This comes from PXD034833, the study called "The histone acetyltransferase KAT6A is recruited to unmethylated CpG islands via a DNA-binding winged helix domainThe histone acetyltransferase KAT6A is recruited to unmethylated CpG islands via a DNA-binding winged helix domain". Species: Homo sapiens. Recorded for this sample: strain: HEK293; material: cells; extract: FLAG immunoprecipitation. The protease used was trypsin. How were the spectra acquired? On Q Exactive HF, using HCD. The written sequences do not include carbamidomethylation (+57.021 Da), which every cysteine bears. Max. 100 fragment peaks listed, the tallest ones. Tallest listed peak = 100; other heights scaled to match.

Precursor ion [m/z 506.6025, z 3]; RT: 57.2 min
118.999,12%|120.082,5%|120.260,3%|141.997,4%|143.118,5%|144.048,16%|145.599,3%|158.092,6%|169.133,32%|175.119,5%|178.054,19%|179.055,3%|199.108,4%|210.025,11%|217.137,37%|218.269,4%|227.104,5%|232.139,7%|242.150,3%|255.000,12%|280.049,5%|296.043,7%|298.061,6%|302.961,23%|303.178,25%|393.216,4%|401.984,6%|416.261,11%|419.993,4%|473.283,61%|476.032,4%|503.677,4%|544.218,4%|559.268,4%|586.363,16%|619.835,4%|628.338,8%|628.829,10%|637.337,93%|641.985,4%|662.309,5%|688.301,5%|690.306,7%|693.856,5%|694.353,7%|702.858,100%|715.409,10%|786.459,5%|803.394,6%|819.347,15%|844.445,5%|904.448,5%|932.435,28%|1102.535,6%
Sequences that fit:
1. IMCRLEELGLAGR [almost certain]
PTMs: only the fixed ones
Molecular formula: C63H112N20O19S2
Calculated mass: 1516.7854 Da
Precursor mass error: +0.2 ppm
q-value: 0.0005
From protein: Protein deacetylase HDAC6 (HDAC6, Q9UBN7)
Location: 510-522
Ions assigned: 702.858 -> y12 2+; 637.337 -> y11 2+; 473.283 -> y5; 217.137 -> a2; 932.435 -> b7; 303.178 -> y3; 586.363 -> y6; 416.261 -> y4; 715.409 -> y7; 628.829 -> y11-NH3 2+; 628.338 -> y11-H2O 2+; 694.353 -> y12-NH3 2+; 232.139 -> y2; 1102.535 -> b9; 158.092 -> y1-NH3; 803.394 -> b6; 844.445 -> y8; 693.856 -> y12-H2O 2+; 175.119 -> y1; 559.268 -> int CRLE; 242.150 -> int GLA